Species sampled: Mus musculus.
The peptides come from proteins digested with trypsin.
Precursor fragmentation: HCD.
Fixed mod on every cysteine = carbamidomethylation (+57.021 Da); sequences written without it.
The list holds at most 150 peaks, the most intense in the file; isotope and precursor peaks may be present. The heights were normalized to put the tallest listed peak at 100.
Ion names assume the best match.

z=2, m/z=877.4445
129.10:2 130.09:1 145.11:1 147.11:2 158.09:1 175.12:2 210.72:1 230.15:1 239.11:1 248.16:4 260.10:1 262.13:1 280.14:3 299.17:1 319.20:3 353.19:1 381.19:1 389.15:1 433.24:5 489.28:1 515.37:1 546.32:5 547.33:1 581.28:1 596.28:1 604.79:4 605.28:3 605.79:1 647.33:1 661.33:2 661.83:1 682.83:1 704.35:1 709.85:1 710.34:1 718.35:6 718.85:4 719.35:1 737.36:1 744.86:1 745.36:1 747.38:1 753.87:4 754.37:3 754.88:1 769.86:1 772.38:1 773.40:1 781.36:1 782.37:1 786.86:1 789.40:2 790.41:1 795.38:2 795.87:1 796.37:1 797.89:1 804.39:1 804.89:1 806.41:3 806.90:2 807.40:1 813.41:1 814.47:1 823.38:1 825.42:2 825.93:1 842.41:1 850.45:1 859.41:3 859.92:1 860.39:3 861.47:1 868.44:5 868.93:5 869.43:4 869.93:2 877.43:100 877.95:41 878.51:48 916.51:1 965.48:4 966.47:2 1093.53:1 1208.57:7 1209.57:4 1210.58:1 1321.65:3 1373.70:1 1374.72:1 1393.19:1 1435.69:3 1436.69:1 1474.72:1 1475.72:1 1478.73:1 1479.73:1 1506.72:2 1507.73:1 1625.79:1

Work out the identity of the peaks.
y1 +K (147.11), y2 +T (248.16), y3 +A (319.20), y4 +N (433.24), y5 +I (546.32), y7 +QD (789.40), y12 (1373.70), y14++ +HT (806.41), b3 +AAH (280.14), b4 +T (381.19), b7 +AER (737.36), b8 +L (850.45), b9 +D (965.48), b10 +Q (1093.53), b11 +D (1208.57), b11++ (604.79), b12 +I (1321.65), b12++ (661.33), b13 +N (1435.69), b13++ (718.35), b14 +A (1506.72), b14++ (753.87), b15++ +T (804.39), y1-H2O (129.10), y1-NH3 (130.09), y2-H2O (230.15), y7-NH3 (772.38), y14-NH3++ (797.89), b3-H2O (262.13), b14-H2O++ (744.86), b15-H2O++ (795.38), b15-NH3++ (795.87), a14 (1478.73), precursor-H2O++ (868.44), internal HT (239.11), internal INA (299.17), y5 13C (547.33), b11++ 13C (605.28), b11++ 13C2 (605.79), b13++ 13C (718.85), b13++ 13C2 (719.35), b14-H2O++ 13C (745.36), b14++ 13C (754.37), b14++ 13C2 (754.88), y7 13C (790.41), b15-NH3++ 13C (796.37), b15++ 13C (804.89), y14++ 13C (806.90), y14++ 13C2 (807.40), precursor-H2O++ 13C (868.93), precursor-H2O++ 13C2 (869.43), precursor-H2O++ 13C3 (869.93), b9 13C (966.47), b11 13C (1209.57), b11 13C2 (1210.58), b13 13C (1436.69), a14 13C (1479.73)

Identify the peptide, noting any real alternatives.
AAHTAERLDQDINATK - 99%